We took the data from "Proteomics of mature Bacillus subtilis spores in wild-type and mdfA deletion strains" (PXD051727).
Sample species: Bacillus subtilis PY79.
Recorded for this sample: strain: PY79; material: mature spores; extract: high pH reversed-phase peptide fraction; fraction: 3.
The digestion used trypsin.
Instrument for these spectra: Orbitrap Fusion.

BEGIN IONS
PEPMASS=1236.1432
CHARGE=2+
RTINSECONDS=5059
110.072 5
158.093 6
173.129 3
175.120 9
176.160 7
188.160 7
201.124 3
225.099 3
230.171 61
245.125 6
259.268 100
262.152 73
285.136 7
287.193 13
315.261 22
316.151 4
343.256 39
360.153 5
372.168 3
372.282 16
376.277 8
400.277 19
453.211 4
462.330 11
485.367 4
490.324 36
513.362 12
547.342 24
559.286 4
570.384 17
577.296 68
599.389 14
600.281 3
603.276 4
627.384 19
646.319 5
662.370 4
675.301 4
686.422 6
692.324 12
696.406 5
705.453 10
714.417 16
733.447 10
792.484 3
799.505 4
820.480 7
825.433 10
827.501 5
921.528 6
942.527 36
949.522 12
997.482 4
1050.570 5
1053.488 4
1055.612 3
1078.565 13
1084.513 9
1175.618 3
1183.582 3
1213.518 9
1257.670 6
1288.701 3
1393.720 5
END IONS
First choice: [TMT6plex]-GILGYSEEPLVSGDYN[Deamidated]GNK[TMT6plex]
Certainty: 99%
Error: +3.4 ppm
Share of listed intensity explained: 37%
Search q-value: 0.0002
Order taken from the database: G13-D14
Explained peaks: {"376.277": "y1", "490.324": "y2", "547.342": "y3", "662.370": "y4", "825.433": "y5", "997.482": "y7", "1084.513": "y8", "1183.582": "y9", "1393.720": "y11", "287.193": "b1", "400.277": "b2", "513.362": "b3", "570.384": "b4", "733.447": "b5", "820.480": "b6", "949.522": "b7", "1078.565": "b8", "1175.618": "b9", "1288.701": "b10", "372.282": "a2", "485.367": "a3", "705.453": "a5", "792.484": "a6", "921.528": "a7", "1050.570": "a8", "230.171": "intact tag"}